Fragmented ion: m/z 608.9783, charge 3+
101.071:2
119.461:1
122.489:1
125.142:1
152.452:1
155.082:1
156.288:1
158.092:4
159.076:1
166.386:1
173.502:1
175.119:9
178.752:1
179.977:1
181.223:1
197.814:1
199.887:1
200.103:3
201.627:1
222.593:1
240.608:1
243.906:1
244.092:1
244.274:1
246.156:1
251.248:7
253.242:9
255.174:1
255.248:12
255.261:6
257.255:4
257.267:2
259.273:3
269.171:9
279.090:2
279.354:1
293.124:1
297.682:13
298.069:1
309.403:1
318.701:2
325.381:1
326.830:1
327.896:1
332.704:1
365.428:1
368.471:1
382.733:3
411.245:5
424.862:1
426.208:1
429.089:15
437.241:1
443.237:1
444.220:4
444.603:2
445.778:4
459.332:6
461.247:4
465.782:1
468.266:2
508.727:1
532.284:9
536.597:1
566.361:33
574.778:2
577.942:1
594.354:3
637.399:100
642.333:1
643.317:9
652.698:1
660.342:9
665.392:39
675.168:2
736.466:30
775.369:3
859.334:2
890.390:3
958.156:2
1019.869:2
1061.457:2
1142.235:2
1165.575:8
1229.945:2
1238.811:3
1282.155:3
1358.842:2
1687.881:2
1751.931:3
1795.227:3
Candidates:
* [TMT6plex]-LH[Carbamidomethyl]GAVGNDDQAQSAR: 75%
Observed mass: 1823.913 Da
Identified fragments: imm(Q) 101.071, y1-17 158.092, y1 175.119, y2 246.156, b2(2+) 269.171, b3(2+) 297.682, b5(2+) 382.733, b6(2+) 411.245, y4-18 443.237, y4-17 444.220, y4 461.247, b7(2+) 468.266, y5 532.284, a3 566.361, b9-17(2+) 574.778, b3 594.354, a4 637.399, y6-18 642.333, y6-17 643.317, y6 660.342, b4 665.392, y7 775.369, y8 890.390, y10 1061.457, b9 1165.575

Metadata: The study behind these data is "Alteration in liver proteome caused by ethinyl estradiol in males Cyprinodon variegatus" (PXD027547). The sample was prepared from Cyprinodon variegatus. Conditions of this sample: run type: fraction series; material: liver; sex: male; TMT mix: 5 ethinyl estradiol 100 ng/L pools and 5 solvent control (DMSO) pools; time: 7 days exposure. Proteins were subjected to digestion with trypsin. Spectrometer: LTQ Orbitrap Elite.